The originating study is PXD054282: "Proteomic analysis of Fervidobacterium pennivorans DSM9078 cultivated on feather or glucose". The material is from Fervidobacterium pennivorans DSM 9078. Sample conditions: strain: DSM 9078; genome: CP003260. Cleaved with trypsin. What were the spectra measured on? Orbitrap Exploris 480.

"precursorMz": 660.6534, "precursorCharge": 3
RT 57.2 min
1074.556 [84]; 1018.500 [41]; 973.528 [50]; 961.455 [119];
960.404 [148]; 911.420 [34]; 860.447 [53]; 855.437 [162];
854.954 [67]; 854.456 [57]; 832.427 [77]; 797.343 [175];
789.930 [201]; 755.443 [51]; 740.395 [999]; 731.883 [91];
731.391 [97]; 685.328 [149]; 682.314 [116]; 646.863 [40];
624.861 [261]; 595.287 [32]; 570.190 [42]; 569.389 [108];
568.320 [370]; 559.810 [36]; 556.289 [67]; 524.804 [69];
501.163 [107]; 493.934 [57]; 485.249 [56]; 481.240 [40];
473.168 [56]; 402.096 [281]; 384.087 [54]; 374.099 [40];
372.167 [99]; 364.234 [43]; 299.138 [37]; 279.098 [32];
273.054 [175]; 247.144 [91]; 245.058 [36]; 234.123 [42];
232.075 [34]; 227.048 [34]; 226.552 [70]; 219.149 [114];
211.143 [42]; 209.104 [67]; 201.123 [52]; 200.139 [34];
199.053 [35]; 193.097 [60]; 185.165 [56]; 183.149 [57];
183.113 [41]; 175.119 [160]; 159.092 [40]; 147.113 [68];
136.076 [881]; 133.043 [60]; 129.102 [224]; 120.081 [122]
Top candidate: C[Pyro-carbamidomethyl]EEVC[Carbamidomethyl]AISHRGEPIAIR, probability 75%
Observed mass: 1978.938 Da
Identified fragments:
- 175.119: y1
- 755.443: y7
- 524.804: y9(2+)
- 568.320: y10(2+)
- 624.861: y11(2+)
- 740.395: y13(2+)
- 789.930: y14(2+)
- 854.456: y15(2+)
- 273.054: b2
- 402.096: b3
- 501.163: b4
- 559.810: y10-NH3(2+)
- 731.391: y13-H2O(2+)
- 731.883: y13-NH3(2+)
- 384.087: b3-H2O
- 245.058: a2
- 374.099: a3
- 473.168: a4
- 183.113: internal IS-H2O
- 183.149: internal PI-CO
- 201.123: internal IS
- 211.143: internal PI
- 232.075: internal C[Carbamidomethyl]A
- 133.043: immonium C(cam)
- 854.954: y15(2+) iso1